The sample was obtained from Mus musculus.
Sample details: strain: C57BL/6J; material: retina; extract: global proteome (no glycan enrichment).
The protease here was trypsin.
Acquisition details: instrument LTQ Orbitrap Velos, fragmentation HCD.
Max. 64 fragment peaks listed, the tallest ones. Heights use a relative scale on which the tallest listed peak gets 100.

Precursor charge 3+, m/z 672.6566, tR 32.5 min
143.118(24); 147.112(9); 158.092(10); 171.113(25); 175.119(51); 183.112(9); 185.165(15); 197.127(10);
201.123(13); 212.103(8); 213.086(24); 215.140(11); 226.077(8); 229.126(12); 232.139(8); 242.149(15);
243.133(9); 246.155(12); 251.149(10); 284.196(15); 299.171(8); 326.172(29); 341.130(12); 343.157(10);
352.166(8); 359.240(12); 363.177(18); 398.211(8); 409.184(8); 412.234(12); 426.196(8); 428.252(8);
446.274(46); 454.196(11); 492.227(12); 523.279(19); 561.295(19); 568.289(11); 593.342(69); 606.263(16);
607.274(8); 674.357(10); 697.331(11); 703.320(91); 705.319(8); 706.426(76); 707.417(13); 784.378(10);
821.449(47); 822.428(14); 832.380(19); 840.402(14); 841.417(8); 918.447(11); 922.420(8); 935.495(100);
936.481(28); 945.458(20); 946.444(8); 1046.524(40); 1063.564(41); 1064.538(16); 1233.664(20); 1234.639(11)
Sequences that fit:
* PDLLEESSSLLEPNEMGR, 99%
PTMs: none
Chemical formula: C84H138N22O33S
Precursor error: -1.9 ppm
Matched intensity: 26%
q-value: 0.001
Source protein: V-type proton ATPase 116 kDa subunit a 1 (Atp6v0a1, Q9Z1G4)
Protein positions: 152-169
Species: Mus musculus
Stretches of unproven order: P1-D2, L4-E5, S8-L10, L11-E12
Peak labels: 158.092 [y1-17], 175.119 [y1], 213.086 [b2], 232.139 [y2], 326.172 [b3], 343.157 [y6-18^2], 352.166 [y6^2], 363.177 [y3], 492.227 [y4], 568.289 [b5], 606.263 [y5], 697.331 [b6], 703.320 [y6], 784.378 [b7], 945.458 [y8]